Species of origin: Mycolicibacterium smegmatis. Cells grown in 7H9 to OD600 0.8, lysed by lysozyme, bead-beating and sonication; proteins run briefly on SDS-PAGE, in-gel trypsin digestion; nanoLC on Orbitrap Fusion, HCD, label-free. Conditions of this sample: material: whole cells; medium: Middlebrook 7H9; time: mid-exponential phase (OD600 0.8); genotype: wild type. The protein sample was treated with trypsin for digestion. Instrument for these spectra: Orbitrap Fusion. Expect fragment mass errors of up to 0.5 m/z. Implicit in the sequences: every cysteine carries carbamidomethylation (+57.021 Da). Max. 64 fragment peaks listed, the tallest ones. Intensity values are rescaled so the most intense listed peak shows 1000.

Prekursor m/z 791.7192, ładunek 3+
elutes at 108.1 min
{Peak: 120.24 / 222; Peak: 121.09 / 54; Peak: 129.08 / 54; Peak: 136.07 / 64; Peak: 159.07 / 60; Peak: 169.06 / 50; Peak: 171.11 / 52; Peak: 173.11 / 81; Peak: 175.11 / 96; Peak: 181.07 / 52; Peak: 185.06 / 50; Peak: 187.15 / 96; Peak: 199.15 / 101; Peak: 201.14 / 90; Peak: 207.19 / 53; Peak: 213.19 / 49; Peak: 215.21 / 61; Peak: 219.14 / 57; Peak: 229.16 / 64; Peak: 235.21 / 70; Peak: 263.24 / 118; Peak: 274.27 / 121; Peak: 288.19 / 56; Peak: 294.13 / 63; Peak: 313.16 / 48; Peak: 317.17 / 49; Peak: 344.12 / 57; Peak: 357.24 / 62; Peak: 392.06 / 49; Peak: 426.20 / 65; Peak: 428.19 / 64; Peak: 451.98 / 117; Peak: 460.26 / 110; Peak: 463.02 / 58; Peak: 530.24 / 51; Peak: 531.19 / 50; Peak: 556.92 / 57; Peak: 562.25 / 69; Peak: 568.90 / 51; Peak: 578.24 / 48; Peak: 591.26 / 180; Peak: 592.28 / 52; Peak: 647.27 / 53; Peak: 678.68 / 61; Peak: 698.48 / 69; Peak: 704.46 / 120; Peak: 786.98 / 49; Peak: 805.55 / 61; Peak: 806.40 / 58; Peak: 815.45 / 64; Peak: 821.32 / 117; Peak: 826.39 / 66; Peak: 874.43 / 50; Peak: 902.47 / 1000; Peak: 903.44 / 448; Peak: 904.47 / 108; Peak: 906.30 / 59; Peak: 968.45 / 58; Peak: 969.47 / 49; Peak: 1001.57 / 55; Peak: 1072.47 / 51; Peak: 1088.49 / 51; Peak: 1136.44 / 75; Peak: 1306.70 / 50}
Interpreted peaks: 175.11: y1 | 235.21: a2 | 263.24: b2 | 274.27: y2 | 344.12: b3-H2O | 451.98: y8++ | 460.26: y4 | 562.25: b5 | 591.26: y5 | 592.28: y5 M+1 | 704.46: y6 | 805.55: y7 | 821.32: b8 | 902.47: y8 | 903.44: y8 M+1 | 968.45: b9 | 1001.57: y9 | 1136.44: b11-H2O | 1306.70: y12
Plausible peptides:
  FDVEAGSDFVSFAVPTIMGEVR, probability 0.99
Monoisotopic mass: 2372.1358 Da
Cleavages seen: 13 of 21
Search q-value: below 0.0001
Organism: Mycolicibacterium smegmatis
Observed mass: 2372.136 Da